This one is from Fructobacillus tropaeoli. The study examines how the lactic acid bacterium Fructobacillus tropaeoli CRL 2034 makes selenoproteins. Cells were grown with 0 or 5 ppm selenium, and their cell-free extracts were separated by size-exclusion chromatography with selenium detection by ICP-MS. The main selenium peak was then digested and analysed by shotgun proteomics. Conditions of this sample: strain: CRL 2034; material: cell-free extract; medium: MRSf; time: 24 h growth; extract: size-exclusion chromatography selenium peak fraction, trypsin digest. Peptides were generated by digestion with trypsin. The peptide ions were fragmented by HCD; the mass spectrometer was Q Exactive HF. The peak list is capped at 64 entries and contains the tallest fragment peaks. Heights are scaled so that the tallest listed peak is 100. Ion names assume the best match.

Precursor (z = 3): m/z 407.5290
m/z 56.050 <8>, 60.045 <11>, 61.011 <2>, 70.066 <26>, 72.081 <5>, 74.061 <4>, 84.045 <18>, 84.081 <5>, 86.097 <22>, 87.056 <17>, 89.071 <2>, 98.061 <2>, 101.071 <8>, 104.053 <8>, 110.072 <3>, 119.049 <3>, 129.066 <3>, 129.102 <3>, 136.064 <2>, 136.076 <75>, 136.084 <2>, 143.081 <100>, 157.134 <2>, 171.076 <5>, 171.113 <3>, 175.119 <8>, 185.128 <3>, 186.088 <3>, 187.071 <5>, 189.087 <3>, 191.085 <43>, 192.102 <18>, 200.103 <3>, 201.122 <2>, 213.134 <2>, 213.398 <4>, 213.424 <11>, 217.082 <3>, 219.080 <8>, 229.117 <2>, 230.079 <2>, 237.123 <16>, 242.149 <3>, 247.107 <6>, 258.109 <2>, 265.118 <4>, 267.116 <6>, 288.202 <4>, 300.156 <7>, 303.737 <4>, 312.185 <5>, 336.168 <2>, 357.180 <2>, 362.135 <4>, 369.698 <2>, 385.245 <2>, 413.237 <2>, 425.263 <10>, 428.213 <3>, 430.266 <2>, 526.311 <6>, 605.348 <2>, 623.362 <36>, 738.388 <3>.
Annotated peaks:
mz,ion
60.045,a1
70.066,P immonium
74.061,T immonium
86.097,L/I immonium
104.053,M immonium
110.072,H immonium
136.076,Y immonium
175.119,y1
189.087,int(TD-CO)
191.085,a2
213.134,y3²⁺
217.082,int(TD)
219.080,b2
237.123,int(YT-CO)
247.107,int(YT-H2O)
265.118,int(YT)
288.202,y2
312.185,y5²⁺
336.168,int(PTH)
369.698,y6²⁺
425.263,y3
526.311,y4
605.348,y5-H2O
623.362,y5
738.388,y6
Assignment: SMYTDPTHIR
Estimated confidence: 99%
Molecular formula: C52H81N15O17S; Precursor mass error: -0.3 ppm; Observed mass: 1219.565 Da; Stretches of unproven order: S1-M2, Y3-T4